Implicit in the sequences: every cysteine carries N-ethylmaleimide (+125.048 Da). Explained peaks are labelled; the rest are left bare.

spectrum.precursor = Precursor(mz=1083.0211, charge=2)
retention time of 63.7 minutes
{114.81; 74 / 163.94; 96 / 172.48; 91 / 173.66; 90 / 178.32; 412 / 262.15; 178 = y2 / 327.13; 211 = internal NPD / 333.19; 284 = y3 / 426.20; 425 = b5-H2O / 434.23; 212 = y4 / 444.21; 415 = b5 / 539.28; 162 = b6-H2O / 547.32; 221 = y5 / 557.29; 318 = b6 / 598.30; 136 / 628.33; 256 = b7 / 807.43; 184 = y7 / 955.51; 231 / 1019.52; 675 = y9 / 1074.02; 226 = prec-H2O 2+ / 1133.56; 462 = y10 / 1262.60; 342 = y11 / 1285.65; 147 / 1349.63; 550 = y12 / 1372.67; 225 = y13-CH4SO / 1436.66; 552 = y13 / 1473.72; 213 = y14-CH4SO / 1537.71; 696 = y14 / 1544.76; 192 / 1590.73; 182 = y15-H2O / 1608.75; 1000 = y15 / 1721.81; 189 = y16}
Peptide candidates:
* GDVTAIATSSENPDM[Oxidation]ILTASR, probability 99%
PTMs: oxidation on M15
Molecular formula: C88H149N25O36S
Monoisotopic mass: 2164.0318 Da
Error: -1.9 ppm
Matched intensity: 85%
Cleavages seen: 13 of 20
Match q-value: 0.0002
Residues whose order the peaks leave open: G1-A5, P13-D14, M15-I16, S20-R21

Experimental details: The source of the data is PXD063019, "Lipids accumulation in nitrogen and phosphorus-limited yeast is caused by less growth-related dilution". Species listed for the study: Yarrowia lipolytica and Rhodotorula toruloides. Sample conditions: strain: IFO0880; material: cells; method: label-free data-dependent acquisition, Orbitrap Fusion Lumos. Digestion enzyme: trypsin. Fragmentation technique: HCD.